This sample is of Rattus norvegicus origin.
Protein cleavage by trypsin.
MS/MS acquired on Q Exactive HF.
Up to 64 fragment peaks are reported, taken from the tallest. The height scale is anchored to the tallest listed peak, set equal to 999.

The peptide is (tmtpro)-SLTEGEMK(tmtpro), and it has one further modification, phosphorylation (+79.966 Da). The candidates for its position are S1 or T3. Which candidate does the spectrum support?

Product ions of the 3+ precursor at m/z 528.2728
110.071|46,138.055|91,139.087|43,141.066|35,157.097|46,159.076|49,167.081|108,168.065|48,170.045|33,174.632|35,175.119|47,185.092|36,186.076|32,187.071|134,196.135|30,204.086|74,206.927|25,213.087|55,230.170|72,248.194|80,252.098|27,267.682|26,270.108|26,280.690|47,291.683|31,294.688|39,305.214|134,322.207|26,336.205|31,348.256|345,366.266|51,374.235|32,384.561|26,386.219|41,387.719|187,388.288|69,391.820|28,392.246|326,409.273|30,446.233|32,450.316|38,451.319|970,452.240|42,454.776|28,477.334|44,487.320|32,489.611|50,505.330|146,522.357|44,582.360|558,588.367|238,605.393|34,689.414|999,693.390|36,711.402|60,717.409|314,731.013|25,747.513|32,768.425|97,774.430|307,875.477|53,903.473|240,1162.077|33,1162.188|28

When tested against b1 at 392.246 and b2 at 505.330, the placement at T3 holds and the placement at S1 does not. The residue carrying it is T3: (tmtpro)-SLT(ph)EGEMK(tmtpro).

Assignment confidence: 99%
Peak assignments:
  451.319 y1
  582.360 y2
  291.683 y2^2+
  711.402 y3
  768.425 y4
  392.246 b1
  505.330 b2
  693.390 y3-H2O
  487.320 b2-H2O
  588.367 b3-H3PO4
  717.409 b4-H3PO4
  774.430 b5-H3PO4
  903.473 b6-H3PO4
  477.334 a2
  159.076 EG-CO internal
  187.071 EG internal
  305.214 tag ion